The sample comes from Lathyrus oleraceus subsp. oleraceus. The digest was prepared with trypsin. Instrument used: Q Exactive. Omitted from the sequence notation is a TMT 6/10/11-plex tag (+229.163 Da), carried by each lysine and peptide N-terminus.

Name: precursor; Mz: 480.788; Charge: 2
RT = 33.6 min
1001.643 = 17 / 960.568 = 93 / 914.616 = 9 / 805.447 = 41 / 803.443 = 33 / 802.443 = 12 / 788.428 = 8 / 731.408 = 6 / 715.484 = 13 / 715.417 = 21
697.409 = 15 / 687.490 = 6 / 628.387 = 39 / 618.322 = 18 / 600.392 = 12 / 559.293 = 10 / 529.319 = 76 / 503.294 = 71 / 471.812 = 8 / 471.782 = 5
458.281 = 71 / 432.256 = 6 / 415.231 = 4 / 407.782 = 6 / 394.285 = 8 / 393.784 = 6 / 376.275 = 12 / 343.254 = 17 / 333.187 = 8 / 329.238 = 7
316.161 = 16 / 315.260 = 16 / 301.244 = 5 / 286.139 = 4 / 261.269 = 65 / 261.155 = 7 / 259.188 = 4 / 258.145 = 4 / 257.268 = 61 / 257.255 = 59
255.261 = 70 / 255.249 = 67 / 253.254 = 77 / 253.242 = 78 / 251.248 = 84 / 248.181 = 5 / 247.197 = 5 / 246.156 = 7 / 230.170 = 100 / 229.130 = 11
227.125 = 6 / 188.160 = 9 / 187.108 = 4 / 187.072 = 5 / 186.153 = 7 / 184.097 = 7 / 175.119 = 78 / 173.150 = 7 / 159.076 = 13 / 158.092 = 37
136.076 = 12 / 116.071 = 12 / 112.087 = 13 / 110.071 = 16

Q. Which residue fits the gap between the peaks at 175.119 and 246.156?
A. The peaks are 71.037 apart, matching alanine (A) with residue mass 71.037.

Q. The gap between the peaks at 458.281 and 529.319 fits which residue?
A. They sit 71.038 apart, and that matches alanine (A) (residue mass 71.037).

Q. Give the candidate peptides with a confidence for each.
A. LDAVSAR (0.99)

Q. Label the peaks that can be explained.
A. 175.12 (y1) | 246.16 (y2) | 333.19 (y3) | 432.26 (y4) | 503.29 (y5) | 618.32 (y6) | 343.25 (b1) | 458.28 (b2) | 529.32 (b3) | 628.39 (b4) | 715.42 (b5) | 158.09 (y1-NH3) | 229.13 (y2-NH3) | 316.16 (y3-NH3) | 415.23 (y4-NH3) | 697.41 (b5-H2O) | 315.26 (a1) | 600.39 (a4) | 471.78 (precursor-H2O^2+) | 960.57 (precursor) | 258.15 (internal-AVS) | 286.14 (internal-DAV) | 112.09 (R-NH3 immonium) | 230.17 (cleaved tag)